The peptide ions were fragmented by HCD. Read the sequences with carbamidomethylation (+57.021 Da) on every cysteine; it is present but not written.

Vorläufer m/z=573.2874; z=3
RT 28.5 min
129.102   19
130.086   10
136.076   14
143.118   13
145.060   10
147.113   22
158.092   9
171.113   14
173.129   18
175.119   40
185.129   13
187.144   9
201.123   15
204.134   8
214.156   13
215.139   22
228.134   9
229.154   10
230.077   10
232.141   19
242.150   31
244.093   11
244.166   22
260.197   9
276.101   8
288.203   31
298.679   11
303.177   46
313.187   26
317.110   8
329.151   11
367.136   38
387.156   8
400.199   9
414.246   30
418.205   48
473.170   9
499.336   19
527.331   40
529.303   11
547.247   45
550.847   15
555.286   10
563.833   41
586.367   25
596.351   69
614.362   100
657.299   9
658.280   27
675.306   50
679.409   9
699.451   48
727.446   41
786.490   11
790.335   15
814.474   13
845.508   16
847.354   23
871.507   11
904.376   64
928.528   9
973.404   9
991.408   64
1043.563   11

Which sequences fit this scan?
RSLGLSLSGGDQEDAGR
Certainty: 0.99

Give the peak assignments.
143.118 int. LG-CO, 145.060 int. SG, 158.092 y(1)-NH3, 171.113 int. LG, 173.129 int. SL-CO, 175.119 y(1), 201.123 int. SL, 230.077 int. GGD, 232.141 y(2), 244.093 int. DQ, 298.679 b(6)-H2O^2, 303.177 y(3), 317.110 int. SGGD, 329.151 y(6)-H2O^2, 387.156 y(7)-NH3^2, 400.199 y(4)-H2O, 414.246 b(4), 418.205 y(4), 499.336 a(5), 527.331 b(5), 547.247 y(5), 586.367 a(6), 596.351 b(6)-H2O, 614.362 b(6), 657.299 y(6)-H2O, 658.280 y(6)-NH3, 675.306 y(6), 699.451 a(7), 727.446 b(7), 790.335 y(7), 814.474 b(8), 847.354 y(8), 871.507 b(9), 904.376 y(9), 928.528 b(10), 973.404 y(10)-H2O, 991.408 y(10)

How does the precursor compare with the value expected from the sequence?
The calculated value is m/z 573.2870, and the resulting error is +0.7 ppm.